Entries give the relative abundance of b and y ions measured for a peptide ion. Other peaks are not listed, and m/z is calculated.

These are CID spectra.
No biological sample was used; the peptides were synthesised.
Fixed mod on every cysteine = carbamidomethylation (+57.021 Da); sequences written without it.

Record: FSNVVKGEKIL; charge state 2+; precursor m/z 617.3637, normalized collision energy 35
235.1077 ... 2% b2; 245.1860 ... 5% y2; 349.1506 ... 6% b3; 373.2809 ... 3% y3; 431.2269 ... 1% b8++;
443.2920 ... 2% y8++; 448.2191 ... 10% b4; 495.2744 ... 9% b9++; 500.3135 ... 10% y9++; 502.3235 ... 3% y4;
543.8295 ... 8% y10++; 547.2875 ... 8% b5; 551.8164 ... 100% b10++; 559.3450 ... 9% y5; 675.3824 ... 2% b6;
687.4399 ... 11% y6; 732.4039 ... 1% b7; 786.5084 ... 19% y7; 861.4465 ... 9% b8; 885.5768 ... 4% y8;
989.5414 ... 21% b9; 999.6197 ... 3% y9

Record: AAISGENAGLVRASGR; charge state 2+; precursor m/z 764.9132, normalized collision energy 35
232.1404 ... 3% y2; 256.1656 ... 4% b3; 319.1725 ... 7% y3; 343.1976 ... 4% b4; 390.2096 ... 26% y4;
400.2191 ... 3% b5; 408.2459 ... 4% y8++; 443.7645 ... 10% y9++; 500.7859 ... 100% y10++; 529.2617 ... 28% b6;
546.3107 ... 6% y5; 565.3073 ... 10% y11++; 570.3120 ... 6% b12++; 593.8180 ... 18% y12++; 605.8306 ... 1% b13++;
637.3340 ... 25% y13++; 643.3046 ... 6% b7; 645.3791 ... 7% y6; 649.3466 ... 1% b14++; 693.8760 ... 22% y14++;
714.3417 ... 10% b8; 729.3946 ... 14% y15++; 758.4631 ... 3% y7; 771.3632 ... 1% b9; 815.4846 ... 11% y8;
884.4472 ... 6% b10; 886.5217 ... 7% y9; 983.5156 ... 38% b11; 1000.5646 ... 4% y10; 1129.6073 ... 3% y11;
1139.6167 ... 24% b12; 1186.6287 ... 6% y12; 1210.6538 ... 4% b13; 1273.6608 ... 6% y13; 1297.6859 ... 4% b14;
1354.7074 ... 21% b15

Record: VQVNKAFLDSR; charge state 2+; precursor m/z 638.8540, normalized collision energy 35
228.1343 ... 16% b2; 262.1510 ... 95% y2; 327.2027 ... 5% b3; 377.1779 ... 6% y3; 418.7349 ... 2% y7++;
441.2456 ... 3% b4; 475.7563 ... 4% y8++; 490.2620 ... 9% y4; 525.2905 ... 25% y9++; 551.7982 ... 1% b10++;
569.3406 ... 5% b5; 589.3198 ... 12% y10++; 708.3675 ... 46% y6; 787.4461 ... 6% b7; 836.4625 ... 16% y7;
900.5302 ... 6% b8; 950.5054 ... 28% y8; 1015.5571 ... 100% b9; 1049.5739 ... 37% y9